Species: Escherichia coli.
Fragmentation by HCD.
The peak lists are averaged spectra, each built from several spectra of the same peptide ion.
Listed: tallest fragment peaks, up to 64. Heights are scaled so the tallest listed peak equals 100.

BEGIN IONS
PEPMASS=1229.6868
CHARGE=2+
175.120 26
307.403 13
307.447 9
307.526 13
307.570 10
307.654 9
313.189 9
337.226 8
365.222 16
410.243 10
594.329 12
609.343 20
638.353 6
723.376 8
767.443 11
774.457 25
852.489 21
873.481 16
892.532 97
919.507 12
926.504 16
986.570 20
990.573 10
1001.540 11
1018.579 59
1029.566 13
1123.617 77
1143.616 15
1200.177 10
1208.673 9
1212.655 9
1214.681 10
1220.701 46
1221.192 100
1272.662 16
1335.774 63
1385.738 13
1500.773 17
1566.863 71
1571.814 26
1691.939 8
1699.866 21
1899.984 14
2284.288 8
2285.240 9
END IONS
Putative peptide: RLSPIAEQLDKISDGYISALLR - strong
PTMs: none | Formula: C109H184N30O34 | Order taken from the database: R1-E7, Q8-D10, K11-D14, G15-A19
Annotation: 1221.192: precursor-NH3^2, 892.532: y8, 1123.617: b10, 1566.863: b14, 1335.774: y12, 1220.701: precursor-H2O^2, 175.120: y1, 1029.566: b19^2, 767.443: b7, 990.573: b9-H2O, 2285.240: y21-NH3, 1691.939: y15, 2284.288: b21